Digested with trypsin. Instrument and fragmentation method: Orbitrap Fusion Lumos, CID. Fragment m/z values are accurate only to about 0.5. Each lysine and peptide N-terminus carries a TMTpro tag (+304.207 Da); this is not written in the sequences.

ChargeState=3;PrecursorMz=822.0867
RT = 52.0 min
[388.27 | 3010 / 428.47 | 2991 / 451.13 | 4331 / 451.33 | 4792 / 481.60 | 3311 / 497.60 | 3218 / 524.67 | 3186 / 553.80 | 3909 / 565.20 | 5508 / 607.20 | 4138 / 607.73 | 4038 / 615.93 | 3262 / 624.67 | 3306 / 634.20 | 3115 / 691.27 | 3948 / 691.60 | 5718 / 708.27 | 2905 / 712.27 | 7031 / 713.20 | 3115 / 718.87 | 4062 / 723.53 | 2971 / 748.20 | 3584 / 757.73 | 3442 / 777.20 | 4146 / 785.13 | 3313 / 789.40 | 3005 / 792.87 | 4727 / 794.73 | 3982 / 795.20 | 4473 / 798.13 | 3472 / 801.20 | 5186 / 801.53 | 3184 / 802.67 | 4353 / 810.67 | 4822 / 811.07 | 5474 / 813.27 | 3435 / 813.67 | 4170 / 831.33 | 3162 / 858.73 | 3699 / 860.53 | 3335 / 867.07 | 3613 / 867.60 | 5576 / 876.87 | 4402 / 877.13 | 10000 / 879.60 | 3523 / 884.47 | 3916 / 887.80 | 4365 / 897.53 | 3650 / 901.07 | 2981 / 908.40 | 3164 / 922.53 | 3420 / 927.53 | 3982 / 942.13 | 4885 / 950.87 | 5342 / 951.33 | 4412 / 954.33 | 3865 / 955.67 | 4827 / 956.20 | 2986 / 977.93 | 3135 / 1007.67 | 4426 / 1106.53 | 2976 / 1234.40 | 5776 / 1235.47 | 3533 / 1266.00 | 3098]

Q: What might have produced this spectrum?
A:
#1 ISENMNLQFENQM[Oxidation]NK	0.99

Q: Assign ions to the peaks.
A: 451.33 = y1; 553.80 = b7++; 565.20 = y2; 615.93 = y7++; 634.20 = b3; 691.60 = b9++; 712.27 = y3; 713.20 = y3 iso1; 748.20 = b4; 858.73 = y11++; 877.13 = b12++; 954.33 = y5; 1007.67 = b14++; 1106.53 = b7; 1234.40 = b8; 1235.47 = b8 iso1

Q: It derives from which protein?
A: Cell division cycle and apoptosis regulator protein 1 (CCAR1, Q8IX12), residues 1099 to 1113.

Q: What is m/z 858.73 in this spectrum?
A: For m/z 858.73, the assignment is y11++: the last 11 residues (MNLQFENQMNK), charge 2+.